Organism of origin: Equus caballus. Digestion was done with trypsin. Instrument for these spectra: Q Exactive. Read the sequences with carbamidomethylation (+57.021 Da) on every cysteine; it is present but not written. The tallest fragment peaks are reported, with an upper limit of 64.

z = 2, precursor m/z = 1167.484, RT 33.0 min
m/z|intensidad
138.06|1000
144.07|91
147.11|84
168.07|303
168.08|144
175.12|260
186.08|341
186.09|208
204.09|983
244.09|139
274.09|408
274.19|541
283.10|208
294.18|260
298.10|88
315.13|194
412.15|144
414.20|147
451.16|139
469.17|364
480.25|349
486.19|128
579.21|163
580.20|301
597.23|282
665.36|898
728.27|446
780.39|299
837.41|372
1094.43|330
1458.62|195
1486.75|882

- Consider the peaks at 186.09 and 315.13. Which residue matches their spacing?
  For a gap of 129.04, the match is glutamate (E), with residue mass 129.04.

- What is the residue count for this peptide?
  The peptide is 21 residues long.

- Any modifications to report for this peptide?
  Affirmative: deamidation on N15.

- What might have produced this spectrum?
  QGENGQMMSCTCLGN(deam)GKGEFK [0.99]

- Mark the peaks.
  [(665.36, "y(6)"), (728.27, "b(7)-NH3"), (837.41, "y(8)"), (469.17, "b(5)-NH3"), (480.25, "y(4)"), (1094.43, "b(20)(2+)"), (780.39, "y(7)"), (597.23, "b(6)-NH3"), (294.18, "y(2)"), (186.09, "b(2)"), (1458.62, "y(13)"), (315.13, "b(3)"), (412.15, "b(4)-NH3"), (168.08, "b(2)-H2O"), (244.09, "int. EN"), (486.19, "b(5)"), (298.10, "b(3)-NH3"), (147.11, "y(1)")]

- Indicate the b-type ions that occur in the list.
  b2, b3, b5 and b20.

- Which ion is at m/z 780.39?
  That's y(7) at m/z 780.39, in other words the last 7 residues (NGKGEFK), charge 1+.